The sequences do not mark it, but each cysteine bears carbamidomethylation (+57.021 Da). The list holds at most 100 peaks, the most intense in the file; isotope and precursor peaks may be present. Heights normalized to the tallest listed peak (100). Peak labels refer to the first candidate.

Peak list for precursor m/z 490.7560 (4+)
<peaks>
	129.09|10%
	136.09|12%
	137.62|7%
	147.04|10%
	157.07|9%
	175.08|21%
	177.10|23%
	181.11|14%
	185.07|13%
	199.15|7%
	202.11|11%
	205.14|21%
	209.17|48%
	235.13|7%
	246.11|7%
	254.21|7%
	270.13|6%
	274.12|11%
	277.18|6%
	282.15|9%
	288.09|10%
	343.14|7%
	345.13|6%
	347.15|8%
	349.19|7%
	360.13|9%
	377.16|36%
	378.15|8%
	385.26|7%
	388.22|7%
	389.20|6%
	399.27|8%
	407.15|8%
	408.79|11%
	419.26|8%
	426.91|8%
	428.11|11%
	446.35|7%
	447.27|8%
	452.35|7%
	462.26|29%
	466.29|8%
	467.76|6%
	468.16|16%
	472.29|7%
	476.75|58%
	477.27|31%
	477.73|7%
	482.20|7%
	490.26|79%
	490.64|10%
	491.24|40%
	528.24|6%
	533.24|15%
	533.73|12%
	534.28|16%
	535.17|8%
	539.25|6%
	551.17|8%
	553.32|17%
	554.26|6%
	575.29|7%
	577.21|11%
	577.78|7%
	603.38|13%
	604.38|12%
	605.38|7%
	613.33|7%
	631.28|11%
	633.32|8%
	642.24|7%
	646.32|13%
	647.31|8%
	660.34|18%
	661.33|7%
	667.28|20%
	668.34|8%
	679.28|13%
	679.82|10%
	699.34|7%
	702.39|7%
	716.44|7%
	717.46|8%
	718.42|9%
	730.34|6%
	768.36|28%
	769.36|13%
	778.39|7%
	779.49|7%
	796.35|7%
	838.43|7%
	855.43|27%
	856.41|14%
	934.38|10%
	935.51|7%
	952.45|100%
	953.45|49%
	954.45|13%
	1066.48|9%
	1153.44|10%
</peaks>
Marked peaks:
* 952.45 = y8
* 476.75 = y8(2+)
* 953.45 = y8 M+1
* 209.17 = b2
* 377.16 = b4
* 462.26 = a5
* 768.36 = y6
* 855.43 = y7
* 175.08 = y1
* 667.28 = y5
* 660.34 = b7
* 553.32 = y4
* 181.11 = a2
* 856.41 = y7 M+1
* 603.38 = b6
* 679.28 = y12(2+)
* 769.36 = y6 M+1
* 136.09 = immonium Y
* 533.73 = y9(2+)
* 577.21 = y10(2+)
* 1153.44 = y10
* 288.09 = b3-H2O
* 1066.48 = y9
* 157.07 = y1-H2O
* 466.29 = y3
* 668.34 = y5 M+1
* 378.15 = b4 M+1
* 661.33 = b7 M+1
* 349.19 = a4
* 472.29 = b5-H2O
* 838.43 = y7-NH3
* 554.26 = y4 M+1
* 277.18 = y4(2+)
Best hit: HAPAILGFSNPSTNSYKR
Estimated confidence: very high
Elemental formula: C87H134N26O26 | Monoisotopic mass: 1958.9963 Da | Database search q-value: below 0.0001 | Neutral mass: 1958.995 Da | Order not shown by the fragments: H1-A2, P3-A4, Y16-K17

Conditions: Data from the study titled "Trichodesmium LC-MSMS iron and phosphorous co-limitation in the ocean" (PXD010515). Sample from Trichodesmium erythraeum IMS101. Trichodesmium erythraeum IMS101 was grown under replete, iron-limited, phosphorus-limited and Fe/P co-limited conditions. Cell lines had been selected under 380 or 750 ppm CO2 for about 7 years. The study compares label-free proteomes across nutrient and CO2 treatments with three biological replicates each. The proteins were cleaved with trypsin. Spectra from Orbitrap Fusion. Low-resolution MS/MS; allow 0.5 m/z on fragment masses.